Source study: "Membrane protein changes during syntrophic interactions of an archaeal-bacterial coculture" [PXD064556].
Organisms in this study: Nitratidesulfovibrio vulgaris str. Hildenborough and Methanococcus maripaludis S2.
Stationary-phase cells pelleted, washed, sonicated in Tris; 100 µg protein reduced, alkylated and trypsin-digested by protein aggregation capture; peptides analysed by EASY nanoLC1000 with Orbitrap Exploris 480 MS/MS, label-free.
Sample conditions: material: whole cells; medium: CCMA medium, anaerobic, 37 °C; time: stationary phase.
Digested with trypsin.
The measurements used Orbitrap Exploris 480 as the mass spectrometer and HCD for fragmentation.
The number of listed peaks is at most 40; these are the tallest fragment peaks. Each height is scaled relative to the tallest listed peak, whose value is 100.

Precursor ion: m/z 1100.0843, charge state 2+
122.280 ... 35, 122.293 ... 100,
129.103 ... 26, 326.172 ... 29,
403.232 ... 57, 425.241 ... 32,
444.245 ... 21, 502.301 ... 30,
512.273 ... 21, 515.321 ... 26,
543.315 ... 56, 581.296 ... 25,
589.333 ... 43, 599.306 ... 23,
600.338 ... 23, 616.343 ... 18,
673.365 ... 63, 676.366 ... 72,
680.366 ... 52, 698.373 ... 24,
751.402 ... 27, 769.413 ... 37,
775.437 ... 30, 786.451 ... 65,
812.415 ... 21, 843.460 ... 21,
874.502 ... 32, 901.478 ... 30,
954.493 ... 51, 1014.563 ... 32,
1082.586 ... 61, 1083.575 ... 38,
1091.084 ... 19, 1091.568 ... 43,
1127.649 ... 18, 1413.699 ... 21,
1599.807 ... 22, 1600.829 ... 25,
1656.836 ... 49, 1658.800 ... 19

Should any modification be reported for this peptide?
Negative.

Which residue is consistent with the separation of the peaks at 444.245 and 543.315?
The residue mass of valine (V) is 99.068, which matches the gap of 99.070.

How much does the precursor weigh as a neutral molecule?
That works out to 2198.154 Da: (m/z − 1.00728) × 2.

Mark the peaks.
616.343 y6
673.365 y7
786.451 y8
901.478 y9
1014.563 y10
1127.649 y11
1599.807 y15
1656.836 y16
444.245 b4
543.315 b5
600.338 b6
812.415 b8
1413.699 b13
680.366 b7-17
515.321 a5
1091.568 precursor-17^2

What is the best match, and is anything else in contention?
KVSEVGPDEMILDIGPATATR (prob. 90%)

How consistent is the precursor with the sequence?
Compared with the calculated m/z (1100.0699), the error amounts to +13.1 ppm.

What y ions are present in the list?
y6, y7, y8, y9, y10, y11, y15 and y16.

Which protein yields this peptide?
Phosphoglycerate kinase (pgk, P62412, Nitratidesulfovibrio vulgaris), residues 278 to 298.

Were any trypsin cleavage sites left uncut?
No cut occurred after K1, so the count is 1.